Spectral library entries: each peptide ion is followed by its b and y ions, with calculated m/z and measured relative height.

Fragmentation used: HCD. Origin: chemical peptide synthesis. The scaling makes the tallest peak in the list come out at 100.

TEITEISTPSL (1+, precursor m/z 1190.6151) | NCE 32
687.356 = 16.30 <b6>
574.272 = 59.52 <b5>
445.229 = 26.29 <b4>
417.234 = 16.52 <y4>
344.182 = 90.87 <b3>
316.187 = 55.22 <y3>
231.098 = 100.00 <b2>

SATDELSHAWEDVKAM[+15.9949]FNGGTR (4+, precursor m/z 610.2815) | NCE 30
997.488 = 11.60 <y9>
912.406 = 10.73 <b9>
911.420 = 17.35 <y16²⁺>
869.393 = 52.73 <y8>
867.904 = 13.84 <y15²⁺>
799.375 = 35.08 <y14²⁺>
798.356 = 17.91 <y7>
763.856 = 27.42 <y13²⁺>
760.683 = 42.43 <y20³⁺>
755.336 = 11.44 <b21³⁺>
727.001 = 29.61 <y19³⁺>
688.658 = 12.06 <y18³⁺>
670.817 = 18.92 <y12²⁺>
651.321 = 34.52 <y6>
607.949 = 20.70 <y16³⁺>
578.939 = 20.86 <y15³⁺>
548.782 = 60.45 <y10²⁺>
504.252 = 17.05 <y5>
499.248 = 31.59 <y9²⁺>
390.210 = 22.46 <y4>
326.164 = 9.02 <y6²⁺>
260.124 = 9.48 <b3>
175.119 = 34.77 <y1>
159.076 = 100.00 <b2>

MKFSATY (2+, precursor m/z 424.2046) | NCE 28
716.361 = 60.11 <y6>
666.328 = 10.91 <b6>
588.266 = 7.39 <y5>
565.280 = 8.48 <b5>
494.243 = 1.90 <b4>
354.166 = 2.29 <y3>
333.668 = 1.16 <b6²⁺>
283.129 = 47.31 <y2>
260.143 = 12.84 <b2>
182.081 = 100.00 <y1>

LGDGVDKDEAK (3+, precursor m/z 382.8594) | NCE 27
929.421 = 0.18 <b9>
861.431 = 5.73 <y8>
804.410 = 2.57 <y7>
705.341 = 27.76 <y6>
590.314 = 8.73 <y5>
557.257 = 0.23 <b6>
517.243 = 100.00 <y10²⁺>
500.733 = 0.14 <b10²⁺>
488.733 = 18.88 <y9²⁺>
465.214 = 0.27 <b9²⁺>
462.219 = 8.80 <y4>
442.230 = 0.19 <b5>
431.219 = 40.21 <y8²⁺>
402.709 = 4.90 <y7²⁺>
400.693 = 0.13 <b8²⁺>
353.174 = 3.99 <y6²⁺>
347.193 = 6.76 <y3>
343.161 = 0.75 <b4>
295.661 = 1.55 <y5²⁺>
286.140 = 1.00 <b3>
218.150 = 25.90 <y2>
171.113 = 5.80 <b2>
147.113 = 14.39 <y1>

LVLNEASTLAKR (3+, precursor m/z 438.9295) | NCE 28
989.537 = 4.82 <y9>
875.495 = 11.81 <y8>
746.452 = 14.75 <y7>
675.415 = 17.94 <y6>
601.349 = 19.01 <y11²⁺>
588.383 = 5.34 <y5>
551.814 = 100.00 <y10²⁺>
495.272 = 34.23 <y9²⁺>
487.335 = 3.28 <y4>
438.251 = 11.27 <y8²⁺>
374.251 = 6.30 <y3>
373.730 = 3.97 <y7²⁺>
338.211 = 2.04 <y6²⁺>
326.244 = 0.83 <b3>
303.214 = 1.79 <y2>
294.695 = 0.98 <y5²⁺>
244.171 = 0.64 <y4²⁺>
213.160 = 25.29 <b2>
175.119 = 4.64 <y1>

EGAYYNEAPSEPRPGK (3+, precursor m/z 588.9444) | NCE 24
938.505 = 16.22 <y9>
867.468 = 91.85 <y8>
827.321 = 4.93 <b7>
789.881 = 7.01 <y14²⁺>
770.416 = 11.46 <y7>
754.362 = 29.91 <y13²⁺>
672.831 = 100.00 <y12²⁺>
591.299 = 95.21 <y11²⁺>
554.341 = 30.59 <y5>
534.278 = 27.12 <y10²⁺>
469.756 = 45.43 <y9²⁺>
434.238 = 80.27 <y8²⁺>
421.172 = 4.96 <b4>
385.711 = 3.01 <y7²⁺>
301.187 = 5.97 <y3>
277.674 = 6.12 <y5²⁺>
258.108 = 13.84 <b3>
187.071 = 11.67 <b2>
147.113 = 7.79 <y1>

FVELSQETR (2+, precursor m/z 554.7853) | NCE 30
961.495 = 7.81 <y8>
862.427 = 100.00 <y7>
733.384 = 35.52 <y6>
620.300 = 38.50 <y5>
533.268 = 7.93 <y4>
489.271 = 1.05 <b4>
405.209 = 5.12 <y3>
376.187 = 13.38 <b3>
367.196 = 0.35 <y6²⁺>
310.654 = 1.72 <y5²⁺>
276.167 = 7.89 <y2>
247.144 = 30.42 <b2>
175.119 = 4.49 <y1>

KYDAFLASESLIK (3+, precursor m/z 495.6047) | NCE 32
896.451 = 0.59 <b8>
860.509 = 8.50 <y8>
809.419 = 5.59 <b7>
747.425 = 76.86 <y7>
738.382 = 35.33 <b6>
676.388 = 80.86 <y6>
625.298 = 100.00 <b5>
589.356 = 21.47 <y5>
478.230 = 27.49 <b4>
460.313 = 26.44 <y4>
407.193 = 8.67 <b3>
374.216 = 1.67 <y7²⁺>
373.281 = 5.31 <y3>
369.695 = 1.45 <b6²⁺>
338.697 = 3.25 <y6²⁺>
313.153 = 0.82 <b5²⁺>
292.166 = 3.07 <b2>
260.197 = 17.18 <y2>
147.113 = 14.58 <y1>

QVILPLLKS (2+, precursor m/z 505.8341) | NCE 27
882.602 = 3.38 <y8>
783.534 = 40.33 <y7>
777.523 = 2.34 <b7>
670.450 = 25.68 <y6>
664.439 = 3.33 <b6>
557.366 = 100.00 <y5>
551.355 = 0.72 <b5>
460.313 = 2.78 <y4>
454.302 = 2.48 <b4>
453.313 = 4.19 <b8²⁺>
392.271 = 1.63 <y7²⁺>
347.229 = 7.10 <y3>
341.218 = 5.69 <b3>
335.729 = 5.72 <y6²⁺>
279.186 = 6.86 <y5²⁺>
234.145 = 17.31 <y2>
228.134 = 14.92 <b2>
106.050 = 1.33 <y1>

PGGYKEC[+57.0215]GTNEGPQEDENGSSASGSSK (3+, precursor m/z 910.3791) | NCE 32
1479.619 = 16.31 <y15>
1254.508 = 55.66 <y13>
1250.511 = 44.31 <b12>
1193.489 = 44.38 <b11>
1176.469 = 10.49 <b23²⁺>
1125.465 = 72.66 <y12>
1064.447 = 26.05 <b10>
1010.439 = 45.87 <y11>
950.404 = 36.77 <b9>
881.396 = 70.21 <y10>
792.334 = 20.35 <b7>
767.353 = 100.00 <y9>
740.313 = 65.19 <y15²⁺>
710.332 = 36.60 <y8>
674.285 = 13.59 <b13²⁺>
632.304 = 17.60 <b6>
625.759 = 21.00 <b12²⁺>
623.299 = 48.73 <y7>
597.248 = 9.27 <b11²⁺>
536.267 = 39.60 <y6>
503.261 = 31.37 <b5>
465.230 = 71.00 <y5>
378.198 = 44.21 <y4>
375.166 = 22.68 <b4>
321.177 = 16.88 <y3>
234.145 = 21.91 <y2>
212.103 = 19.34 <b3>
155.081 = 25.27 <b2>
147.113 = 11.63 <y1>

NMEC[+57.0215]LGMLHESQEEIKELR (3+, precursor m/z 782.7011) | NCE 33
1397.702 = 35.96 <y11>
1260.643 = 60.55 <y10>
1131.600 = 71.29 <y9>
1051.006 = 73.49 <y17²⁺>
1044.568 = 18.35 <y8>
986.485 = 78.03 <y16²⁺>
916.510 = 21.17 <y7>
906.470 = 56.84 <y15²⁺>
849.928 = 100.00 <y14²⁺>
821.417 = 18.77 <y13²⁺>
787.467 = 25.76 <y6>
755.897 = 33.59 <y12²⁺>
699.355 = 88.09 <y11²⁺>
658.425 = 26.32 <y5>
630.825 = 7.71 <y10²⁺>
545.341 = 37.26 <y4>
535.164 = 6.15 <b4>
417.246 = 22.86 <y3>
375.133 = 42.63 <b3>
288.203 = 24.39 <y2>
246.091 = 72.46 <b2>
175.119 = 42.53 <y1>

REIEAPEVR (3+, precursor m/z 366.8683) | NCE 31
599.315 = 15.84 <b5>
571.320 = 21.22 <y5>
528.278 = 88.87 <b4>
500.283 = 100.00 <y4>
403.230 = 50.93 <y3>
399.235 = 38.26 <b3>
286.151 = 29.35 <b2>
274.187 = 31.42 <y2>
250.645 = 38.45 <y4²⁺>
175.119 = 77.88 <y1>